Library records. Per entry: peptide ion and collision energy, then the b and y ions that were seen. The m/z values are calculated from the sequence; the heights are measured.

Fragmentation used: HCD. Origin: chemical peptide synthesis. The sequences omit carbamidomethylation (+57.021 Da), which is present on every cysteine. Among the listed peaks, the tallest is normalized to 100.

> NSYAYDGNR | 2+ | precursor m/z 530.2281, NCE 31
175.12 9 y_1
202.08 25 b_2
346.18 26 y_3
365.15 26 b_3
461.21 20 y_4
624.27 64 y_5
695.31 100 y_6
858.37 55 y_7
945.41 6 y_8

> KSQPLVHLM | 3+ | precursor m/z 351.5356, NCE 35
150.06 16 y_1
172.60 7 b_3²⁺
216.13 33 b_2
263.14 12 y_2
344.19 100 b_3
355.21 8 y_6²⁺
395.73 3 b_7²⁺
400.20 75 y_3
441.25 35 b_4
452.27 1 b_8²⁺
499.27 53 y_4
554.33 2 b_5
612.35 10 y_5
653.40 5 b_6
709.41 3 y_6

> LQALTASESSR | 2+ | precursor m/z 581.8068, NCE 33
175.12 8 y_1
242.15 60 b_2
313.19 44 b_3
349.18 5 y_3
478.23 3 y_4
565.26 14 y_5
636.29 24 y_6
737.34 62 y_7
850.43 35 y_8
921.46 100 y_9
1049.52 3 y_10

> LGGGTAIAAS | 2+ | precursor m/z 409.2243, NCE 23
106.05 7 y_1
171.11 100 b_2
177.09 22 y_2
228.13 15 b_3
248.12 13 y_3
386.20 13 b_5
457.24 81 b_6
570.32 35 b_7
641.36 41 b_8
647.34 22 y_8
704.36 65 y_9

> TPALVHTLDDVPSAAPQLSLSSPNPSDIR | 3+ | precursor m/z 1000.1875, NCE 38
175.12 19 y_1
199.11 4 b_2
202.12 1 y_3²⁺
270.14 9 b_3
288.20 100 y_2
383.23 10 b_4
403.23 3 y_3
474.76 1 b_9²⁺
482.30 7 b_5
532.27 19 b_10²⁺
581.81 5 b_11²⁺
587.31 18 y_5
619.36 13 b_6
630.34 2 b_12²⁺
701.36 5 y_6
720.40 10 b_7
755.90 2 y_14²⁺
798.41 45 y_7
833.49 6 b_8
885.44 30 y_8
948.51 7 b_9
972.47 49 y_9
1063.54 38 b_10
1085.56 17 y_10
1162.61 41 b_11
1172.59 35 y_11
1285.67 17 y_12
1346.70 2 b_13
1400.73 2 y_27²⁺
1413.73 4 y_13
1417.73 5 b_14
1488.77 12 b_15
1510.79 23 y_14
1581.82 2 y_15